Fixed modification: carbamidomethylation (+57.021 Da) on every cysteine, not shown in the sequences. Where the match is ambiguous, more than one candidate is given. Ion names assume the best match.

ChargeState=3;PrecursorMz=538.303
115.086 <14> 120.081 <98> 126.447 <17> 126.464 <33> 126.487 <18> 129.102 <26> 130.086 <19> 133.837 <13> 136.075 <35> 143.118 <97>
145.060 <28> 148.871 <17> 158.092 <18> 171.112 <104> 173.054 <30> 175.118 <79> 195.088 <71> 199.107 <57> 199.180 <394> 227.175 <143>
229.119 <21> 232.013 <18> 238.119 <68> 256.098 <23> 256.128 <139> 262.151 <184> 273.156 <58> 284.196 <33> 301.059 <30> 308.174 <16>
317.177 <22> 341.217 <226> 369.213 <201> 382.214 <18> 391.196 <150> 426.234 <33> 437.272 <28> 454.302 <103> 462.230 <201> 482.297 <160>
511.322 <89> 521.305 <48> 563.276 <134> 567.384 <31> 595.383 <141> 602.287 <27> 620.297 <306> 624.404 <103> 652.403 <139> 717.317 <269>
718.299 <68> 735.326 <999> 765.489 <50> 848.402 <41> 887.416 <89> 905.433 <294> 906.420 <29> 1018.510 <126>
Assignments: y1 (175.12), y2 (262.15), y3 (391.20), y4 (462.23), y5 (563.28), y6 (620.30), y7 (735.33), y8 (848.40), y9 (905.43), y10 (1018.51), b2 (227.18), b5 (482.30), b6 (595.38), b8 (765.49), y1-NH3 (158.09), y6-H2O (602.29), y7-H2O (717.32), y7-NH3 (718.30), y9-H2O (887.42), a2 (199.18), a5 (454.30), a6 (567.38), internal GL-CO (143.12), internal N[+0.9840]G-CO (145.06), internal GL (171.11), internal N[+0.9840]G (173.05), internal PT (199.11), internal LN[+0.9840] (229.12), internal PTG-H2O (238.12), internal PTG (256.13), internal GLL (284.20), internal GLLG (341.22), internal LPTG (369.21)
Putative IDs: {"ILPTGLLGLN[+0.9840]GTAESR": "99%"}
Chemical formula: C70H121N19O24 | Intensity explained: 83% | Backbone bonds with an ion: 12 of 15 | Taxon: Sordaria macrospora | Order not fixed by the main ion series: P3-G5

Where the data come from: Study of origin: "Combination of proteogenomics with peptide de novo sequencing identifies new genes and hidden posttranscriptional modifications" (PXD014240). In terms of species, the sample is from Sordaria macrospora. Sample details: strain: R19027 (wild type); genotype: wild type; genome: PRJNA391581; material: mycelium; time: 7 days; medium: BMM liquid medium; method: trypsin digestion, pH 8. The proteins underwent trypsin digestion.